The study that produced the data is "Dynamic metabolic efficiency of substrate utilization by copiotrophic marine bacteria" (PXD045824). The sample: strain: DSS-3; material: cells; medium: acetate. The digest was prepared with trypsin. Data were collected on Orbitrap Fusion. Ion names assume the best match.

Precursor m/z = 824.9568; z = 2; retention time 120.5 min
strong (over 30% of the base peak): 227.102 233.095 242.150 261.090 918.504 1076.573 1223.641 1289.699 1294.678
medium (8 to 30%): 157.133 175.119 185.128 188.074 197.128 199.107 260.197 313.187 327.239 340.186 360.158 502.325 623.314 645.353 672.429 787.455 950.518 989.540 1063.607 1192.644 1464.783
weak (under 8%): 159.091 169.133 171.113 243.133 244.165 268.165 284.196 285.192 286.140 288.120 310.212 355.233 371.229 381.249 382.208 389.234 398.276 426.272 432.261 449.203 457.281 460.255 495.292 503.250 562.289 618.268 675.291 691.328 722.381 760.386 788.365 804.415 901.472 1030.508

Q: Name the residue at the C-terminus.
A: R = arginine.

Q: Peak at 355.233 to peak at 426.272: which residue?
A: The gap amounts to 71.039; the matching residue is alanine (A) at residue mass 71.037.

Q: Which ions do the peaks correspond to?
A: {"y1 +R": 175.119, "y5": 623.314, "y6 +V": 722.381, "y8 +PV": 918.504, "y9 +A": 989.540, "y10 +S": 1076.573, "y11 +F": 1223.641, "y12 +A": 1294.678, "y14 +GL": 1464.783, "b2 +AI": 185.128, "b3 +G": 242.150, "b4 +L": 355.233, "b5 +A": 426.272, "y8-NH3": 901.472, "a2": 157.133, "a4": 327.239, "a5": 398.276, "APV internal": 268.165, "IGL internal": 284.196, "GLYD internal": 449.203}

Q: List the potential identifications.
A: AIGLAFSAPVVGLYDR 0.99
Likely also present: MEVPEIYDGIIEIK, charge 2, m/z 824.92; its peaks: y2 260.197, b2 261.090, b3 360.158, y4 502.325, y6 672.429, y7 787.455, y8 950.518, y9 1063.607, y10 1192.644, y11 1289.699